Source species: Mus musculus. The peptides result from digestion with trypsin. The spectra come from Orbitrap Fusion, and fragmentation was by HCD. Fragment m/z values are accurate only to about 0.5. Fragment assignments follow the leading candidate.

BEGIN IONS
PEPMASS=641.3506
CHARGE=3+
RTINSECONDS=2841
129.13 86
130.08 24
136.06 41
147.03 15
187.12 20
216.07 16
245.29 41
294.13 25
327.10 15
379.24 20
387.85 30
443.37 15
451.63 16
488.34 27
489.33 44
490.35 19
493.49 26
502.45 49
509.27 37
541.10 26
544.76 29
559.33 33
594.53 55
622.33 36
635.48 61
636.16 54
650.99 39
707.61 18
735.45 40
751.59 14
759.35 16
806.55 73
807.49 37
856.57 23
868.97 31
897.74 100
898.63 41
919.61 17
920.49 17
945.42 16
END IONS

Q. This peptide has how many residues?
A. It has 17 residues.

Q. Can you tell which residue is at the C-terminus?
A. Lysine (K)

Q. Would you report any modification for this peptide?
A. No, none.

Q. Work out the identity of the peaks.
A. 129.13 = y1-H2O, 147.03 = y1, 294.13 = y2, 387.85 = b7++, 502.45 = b9++, 509.27 = y4, 594.53 = b11++, 622.33 = y5, 635.48 = precursor-H2O+++, 650.99 = b12++, 707.61 = b13++, 735.45 = y6, 806.55 = y7, 807.49 = y7 iso1, 868.97 = y15++, 897.74 = y16++, 919.61 = y8

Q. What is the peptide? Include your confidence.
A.
  KGTSREDQTLALLSQFK [0.99]

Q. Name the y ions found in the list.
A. y1, y2, y4, y5, y6, y7, y8, y15 and y16.

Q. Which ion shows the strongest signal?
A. The ion observed at m/z 897.74 is y16++. It represents the last 16 residues (GTSREDQTLALLSQFK), charge 2+.